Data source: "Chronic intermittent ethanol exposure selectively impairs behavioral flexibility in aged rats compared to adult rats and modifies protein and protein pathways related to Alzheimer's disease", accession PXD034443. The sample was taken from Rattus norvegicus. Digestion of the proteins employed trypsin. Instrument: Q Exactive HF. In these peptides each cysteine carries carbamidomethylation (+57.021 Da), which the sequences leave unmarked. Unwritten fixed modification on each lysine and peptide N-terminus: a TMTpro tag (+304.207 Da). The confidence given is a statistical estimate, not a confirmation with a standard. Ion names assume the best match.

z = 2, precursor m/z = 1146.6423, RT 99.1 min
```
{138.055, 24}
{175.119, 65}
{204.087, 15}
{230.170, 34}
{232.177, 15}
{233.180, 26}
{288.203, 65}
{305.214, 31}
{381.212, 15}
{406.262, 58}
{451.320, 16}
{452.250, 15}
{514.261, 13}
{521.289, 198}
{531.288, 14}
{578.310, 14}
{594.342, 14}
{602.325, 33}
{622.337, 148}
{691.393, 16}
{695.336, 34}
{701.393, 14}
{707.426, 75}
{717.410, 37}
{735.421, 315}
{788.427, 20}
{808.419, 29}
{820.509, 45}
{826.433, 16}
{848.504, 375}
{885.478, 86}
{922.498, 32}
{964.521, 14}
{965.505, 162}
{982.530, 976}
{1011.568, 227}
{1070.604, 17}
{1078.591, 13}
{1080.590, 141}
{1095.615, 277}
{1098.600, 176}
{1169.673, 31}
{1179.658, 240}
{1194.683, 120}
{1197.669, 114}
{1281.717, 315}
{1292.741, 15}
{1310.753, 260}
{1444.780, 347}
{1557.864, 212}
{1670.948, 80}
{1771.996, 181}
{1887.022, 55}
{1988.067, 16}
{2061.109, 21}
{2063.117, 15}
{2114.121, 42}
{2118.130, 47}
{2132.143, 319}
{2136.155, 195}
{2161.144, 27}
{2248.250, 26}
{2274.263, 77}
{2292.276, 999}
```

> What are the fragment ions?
{"175.119": "y1 +R", "288.203": "y2 +L", "531.288": "y4 +NE", "602.325": "y5 +A", "701.393": "y6 +V", "788.427": "y7 +S", "885.478": "y8 +P", "982.530": "y9 +P", "1095.615": "y10 +L", "1194.683": "y11 +V", "1281.717": "y12 +S", "1444.780": "y13 +Y", "1557.864": "y14 +L", "1670.948": "y15 +L", "1771.996": "y16 +T", "1887.022": "y17 +D", "406.262": "b1 +T", "521.289": "b2 +D", "622.337": "b3 +T", "735.421": "b4 +L", "848.504": "b5 +L", "1011.568": "b6 +Y", "1098.600": "b7 +S", "1197.669": "b8 +V", "1310.753": "b9 +L", "514.261": "y4-NH3", "964.521": "y9-H2O", "965.505": "y9-NH3", "1078.591": "y10-NH3", "717.410": "b4-H2O", "1080.590": "b7-H2O", "1179.658": "b8-H2O", "1292.741": "b9-H2O", "1988.067": "b16-NH3", "594.342": "a3", "707.426": "a4", "820.509": "a5", "1070.604": "a7", "1169.673": "a8", "2292.276": "p", "381.212": "int(PPSV)", "452.250": "int(PPSVA)", "305.214": "intact tag"}

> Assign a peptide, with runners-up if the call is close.
  TDTLLYSVLPPSVANELR 0.99

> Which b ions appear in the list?
b1, b2, b3, b4, b5, b6, b7, b8 and b9.